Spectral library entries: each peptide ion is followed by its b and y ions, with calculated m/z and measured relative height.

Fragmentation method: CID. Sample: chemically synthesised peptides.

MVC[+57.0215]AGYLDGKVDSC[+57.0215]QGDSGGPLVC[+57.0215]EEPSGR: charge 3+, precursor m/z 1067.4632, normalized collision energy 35
391.1468 2 b3
416.2252 19 y4
417.6742 3 y7^2
462.1839 2 b4
519.2054 2 b5
545.2678 9 y5
572.2768 7 y10^2
600.7875 2 y11^2
629.2982 2 y12^2
672.8143 4 y13^2
674.3104 8 y6
682.2687 7 b6
730.3278 1 y14^2
758.8384 3 y15^2
778.8307 1 b14^2
795.3528 7 b7
822.8677 6 y16^2
834.3411 100 y7
842.8600 2 b15^2
871.3707 2 b16^2
902.8831 6 y17^2
910.3798 9 b8
928.8842 7 b17^2
933.4095 19 y8
946.3991 5 y18^2
967.4012 3 b9
972.4003 8 b18^2
1000.9109 6 b19^2
1003.9125 5 y19^2
1029.4218 12 b20^2
1046.4935 7 y9
1053.4468 4 y20^2
1095.4962 4 b10
1117.4943 3 y21^2
1134.4901 11 b22^2
1143.5463 18 y10
1146.0050 10 y22^2
1184.0243 44 b23^2
1194.5646 10 b11
1200.5677 9 y11
1203.5184 20 y23^2
1257.5892 11 y12
1260.0604 10 y24^2
1264.0397 6 b24^2
1309.5916 10 b12
1328.5609 9 b25^2
1341.5922 10 y25^2
1344.6212 10 y13
1370.1029 26 y26^2
1393.0823 28 b26^2
1396.6235 5 b13
1405.6215 17 y27^2
1441.6086 2 b27^2
1459.6482 4 y14
1485.1246 2 b28^2
1485.6367 13 y28^2
1513.6354 3 b29^2
1516.6697 5 y15
1556.6542 3 b14
1684.7128 3 b15
1856.7612 3 b17

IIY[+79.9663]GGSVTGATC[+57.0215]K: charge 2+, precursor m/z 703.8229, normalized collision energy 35
227.1754 8 b2
307.1435 3 y2
408.1911 9 y3
470.2051 29 b3
479.2282 3 y4
527.2265 5 b4
536.2497 19 y5
584.2480 4 b5
590.7388 17 y11^2
637.2974 38 y6
647.2809 26 y12^2
671.2800 7 b6
736.3658 11 y7
770.3484 6 b7
823.3978 9 y8
871.3961 4 b8
880.4193 12 y9
928.4176 1 b9
937.4407 49 y10
999.4547 5 b10
1100.5023 1 b11
1180.4705 100 y11
1260.5330 2 b12
1293.5544 1 y12

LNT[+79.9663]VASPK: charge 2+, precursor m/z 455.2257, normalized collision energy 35
147.1128 3 y1
228.1343 41 b2
244.1656 34 y2
251.1552 1 y5^2
331.1976 83 y3
341.6622 2 y6^2
398.6837 21 y7^2
402.2347 100 y4
409.1483 36 b3
501.3031 51 y5
508.2167 10 b4
579.2538 13 b5
666.2858 4 b6
682.3171 39 y6
763.3386 1 b7
796.3600 23 y7